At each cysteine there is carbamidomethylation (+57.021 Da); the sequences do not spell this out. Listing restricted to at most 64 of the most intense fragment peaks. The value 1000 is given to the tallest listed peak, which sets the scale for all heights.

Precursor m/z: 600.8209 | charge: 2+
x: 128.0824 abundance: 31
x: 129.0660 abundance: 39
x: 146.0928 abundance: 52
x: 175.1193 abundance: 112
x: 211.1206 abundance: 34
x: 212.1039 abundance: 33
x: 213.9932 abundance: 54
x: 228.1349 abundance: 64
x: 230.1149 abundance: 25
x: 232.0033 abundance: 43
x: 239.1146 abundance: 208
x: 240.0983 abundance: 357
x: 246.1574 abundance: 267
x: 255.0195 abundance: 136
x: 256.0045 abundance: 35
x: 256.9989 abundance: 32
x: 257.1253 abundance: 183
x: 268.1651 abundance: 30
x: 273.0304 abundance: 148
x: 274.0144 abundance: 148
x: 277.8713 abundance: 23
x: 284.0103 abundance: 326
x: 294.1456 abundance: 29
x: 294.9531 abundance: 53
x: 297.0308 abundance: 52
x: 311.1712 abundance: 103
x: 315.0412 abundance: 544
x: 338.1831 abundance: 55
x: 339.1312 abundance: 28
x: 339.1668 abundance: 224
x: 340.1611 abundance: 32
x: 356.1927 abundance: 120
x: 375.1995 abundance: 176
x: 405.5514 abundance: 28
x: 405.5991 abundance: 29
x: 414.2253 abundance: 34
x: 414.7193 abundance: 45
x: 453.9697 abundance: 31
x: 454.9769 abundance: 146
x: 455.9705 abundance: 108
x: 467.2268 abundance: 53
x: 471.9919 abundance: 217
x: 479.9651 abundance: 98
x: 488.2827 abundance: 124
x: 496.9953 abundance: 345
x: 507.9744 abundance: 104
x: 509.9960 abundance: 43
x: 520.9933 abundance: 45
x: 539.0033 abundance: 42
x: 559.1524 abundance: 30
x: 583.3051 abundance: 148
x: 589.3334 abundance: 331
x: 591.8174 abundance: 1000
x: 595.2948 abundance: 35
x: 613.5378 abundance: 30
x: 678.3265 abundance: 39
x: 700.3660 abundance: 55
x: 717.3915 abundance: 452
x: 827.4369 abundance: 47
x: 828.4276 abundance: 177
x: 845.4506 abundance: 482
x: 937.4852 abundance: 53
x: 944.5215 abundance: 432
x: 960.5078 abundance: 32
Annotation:
175.12,y1 +R
246.16,y2 +A
375.20,y3 +E
488.28,y4 +L
589.33,y5 +T
717.39,y6 +Q
845.45,y7 +Q
944.52,y8 +V
257.13,b2 +QQ
356.19,b3 +V
700.37,y6-NH3
827.44,y7-H2O
828.43,y7-NH3
414.23,y7-H2O(2+)
414.72,y7-NH3(2+)
239.11,b2-H2O
240.10,b2-NH3
338.18,b3-H2O
339.17,b3-NH3
467.23,b4-NH3
937.49,b8-H2O
591.82,p-H2O(2+)
212.10,internal QT-H2O
228.13,internal QV
230.11,internal QT
Interpretation: QQVQQTLEAR - 99%
Calculated mass: 1199.6258 Da | Precursor mass error: +1.2 ppm | Bond coverage: 8 of 9 | Source protein: RNA-binding protein 42 (RBM42, Q9BTD8) | Position in protein: 93-102 | Species: Homo sapiens | Neutral mass: 1199.627 Da

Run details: Source organism: Homo sapiens. Dissociation method: HCD.